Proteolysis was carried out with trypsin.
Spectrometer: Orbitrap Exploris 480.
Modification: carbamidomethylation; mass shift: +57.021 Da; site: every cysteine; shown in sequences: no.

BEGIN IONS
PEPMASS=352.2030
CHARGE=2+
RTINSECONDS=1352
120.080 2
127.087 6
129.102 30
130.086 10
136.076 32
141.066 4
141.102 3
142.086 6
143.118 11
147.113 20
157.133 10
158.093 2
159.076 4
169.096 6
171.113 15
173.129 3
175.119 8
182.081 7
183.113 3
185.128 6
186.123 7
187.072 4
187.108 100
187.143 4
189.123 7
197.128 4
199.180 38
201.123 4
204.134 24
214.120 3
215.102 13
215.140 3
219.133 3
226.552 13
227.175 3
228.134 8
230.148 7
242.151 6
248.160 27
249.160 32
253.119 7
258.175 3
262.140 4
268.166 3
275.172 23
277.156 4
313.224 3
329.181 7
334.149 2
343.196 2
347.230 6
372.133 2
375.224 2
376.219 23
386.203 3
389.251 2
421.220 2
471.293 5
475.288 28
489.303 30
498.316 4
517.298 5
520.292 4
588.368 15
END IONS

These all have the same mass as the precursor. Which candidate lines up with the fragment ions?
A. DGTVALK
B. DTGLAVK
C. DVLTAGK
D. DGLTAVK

C fits best. The counts of b and y ions that match are 2 for A, 2 for B, 7 for C and 2 for D.

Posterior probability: 99%
Peak annotations:
147.11 → y1
204.13 → y2
275.17 → y3
376.22 → y4
489.30 → y5
588.37 → y6
215.10 → b2
129.10 → y1-H2O
130.09 → y1-NH3
186.12 → y2-H2O
471.29 → y5-H2O
187.11 → a2
343.20 → precursor-H2O 2+